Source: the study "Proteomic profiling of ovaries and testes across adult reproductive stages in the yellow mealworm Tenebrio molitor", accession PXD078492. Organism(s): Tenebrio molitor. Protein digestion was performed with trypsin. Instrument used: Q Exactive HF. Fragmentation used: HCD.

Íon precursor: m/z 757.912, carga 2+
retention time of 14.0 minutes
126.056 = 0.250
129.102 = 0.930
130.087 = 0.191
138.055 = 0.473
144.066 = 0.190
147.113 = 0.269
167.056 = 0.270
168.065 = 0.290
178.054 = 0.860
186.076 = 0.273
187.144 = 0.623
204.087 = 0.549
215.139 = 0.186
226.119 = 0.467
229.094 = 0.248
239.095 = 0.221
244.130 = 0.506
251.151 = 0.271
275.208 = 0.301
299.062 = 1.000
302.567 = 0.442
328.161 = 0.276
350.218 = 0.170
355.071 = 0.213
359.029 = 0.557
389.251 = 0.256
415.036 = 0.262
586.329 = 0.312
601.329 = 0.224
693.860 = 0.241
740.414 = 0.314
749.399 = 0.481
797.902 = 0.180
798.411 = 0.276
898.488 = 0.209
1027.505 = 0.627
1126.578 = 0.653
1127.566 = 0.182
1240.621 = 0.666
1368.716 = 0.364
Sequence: TIETRPEAEVNKK
How sure: 99%
Close rivals: none found
Chemical formula: C64H111N19O23 | Theoretical neutral mass: 1513.8100 Da | Explained intensity: 40% | Backbone bonds with an ion: 7 of 12 | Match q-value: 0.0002 | Protein's organism: Tenebrio molitor
Peak assignments:
* 129.102 = y1-H2O
* 130.087 = y1-NH3
* 147.113 = y1
* 187.144 = a2
* 215.139 = b2
* 275.208 = y2
* 389.251 = y3
* 586.329 = y10²⁺
* 601.329 = b5
* 749.399 = p-NH3²⁺
* 1027.505 = b9
* 1126.578 = b10
* 1240.621 = b11
* 1368.716 = b12